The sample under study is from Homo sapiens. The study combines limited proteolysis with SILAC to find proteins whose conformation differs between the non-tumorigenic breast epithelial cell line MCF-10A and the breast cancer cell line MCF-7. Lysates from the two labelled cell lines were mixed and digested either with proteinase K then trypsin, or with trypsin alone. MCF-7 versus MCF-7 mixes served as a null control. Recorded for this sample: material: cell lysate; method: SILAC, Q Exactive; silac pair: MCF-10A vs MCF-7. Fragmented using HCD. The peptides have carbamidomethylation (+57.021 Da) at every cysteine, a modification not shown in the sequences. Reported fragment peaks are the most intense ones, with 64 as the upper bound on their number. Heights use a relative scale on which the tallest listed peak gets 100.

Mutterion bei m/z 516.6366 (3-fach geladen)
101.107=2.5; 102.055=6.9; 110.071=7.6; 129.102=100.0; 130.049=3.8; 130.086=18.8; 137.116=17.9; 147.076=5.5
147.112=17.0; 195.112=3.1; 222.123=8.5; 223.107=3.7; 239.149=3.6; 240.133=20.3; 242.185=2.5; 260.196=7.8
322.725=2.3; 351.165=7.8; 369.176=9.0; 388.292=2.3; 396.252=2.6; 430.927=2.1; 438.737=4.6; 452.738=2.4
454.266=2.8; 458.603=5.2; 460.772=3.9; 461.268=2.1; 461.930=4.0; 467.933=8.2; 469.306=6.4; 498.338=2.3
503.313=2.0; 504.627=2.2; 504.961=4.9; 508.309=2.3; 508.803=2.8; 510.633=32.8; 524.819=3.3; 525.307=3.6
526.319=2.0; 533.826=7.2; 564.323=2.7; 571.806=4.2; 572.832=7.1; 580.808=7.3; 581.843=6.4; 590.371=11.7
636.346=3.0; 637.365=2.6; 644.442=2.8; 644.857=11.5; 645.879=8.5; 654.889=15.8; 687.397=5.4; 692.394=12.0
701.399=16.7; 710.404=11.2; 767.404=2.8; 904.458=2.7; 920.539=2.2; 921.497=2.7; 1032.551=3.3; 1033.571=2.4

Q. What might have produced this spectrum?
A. [Gln->pyro-Glu]-QKEIERHKQKIK (very strong, 99%)

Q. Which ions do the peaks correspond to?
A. y1-H2O = 129.102, parent-H2O(3+) = 510.633, b2 = 240.133, y1-NH3 = 130.086, y1 = 147.112, b11(2+) = 701.399, y10(2+) = 654.889, b11-H2O(2+) = 692.394, y9(2+) = 590.371, b10(2+) = 644.857, b3 = 369.176, y10-H2O(2+) = 645.879, b2-H2O = 222.123, b3-H2O = 351.165, y2 = 260.196, immonium H = 110.071, b9(2+) = 580.808, y8(2+) = 533.826, immonium E = 102.055, y7(2+) = 469.306, b9-H2O(2+) = 571.806, b2-NH3 = 223.107, y8-NH3(2+) = 525.307, y8-H2O(2+) = 524.819, b8 = 1032.551, b10-NH3(2+) = 636.346, y5 = 644.442, b6 = 767.404, b7 = 904.458, y2-H2O = 242.185, immonium K = 101.107, b7(2+) = 452.738, y3 = 388.292, y5(2+) = 322.725, y4-H2O = 498.338

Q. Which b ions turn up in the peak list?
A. b2, b3, b6, b7, b8, b9, b10 and b11.

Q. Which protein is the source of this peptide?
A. ATPase inhibitor, mitochondrial (ATP5IF1, Q9UII2), residues 89 to 100.

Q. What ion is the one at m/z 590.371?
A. The peak at m/z 590.371 is assigned to y9(2+), which represents the last 9 residues (IERHKQKIK), charge 2+.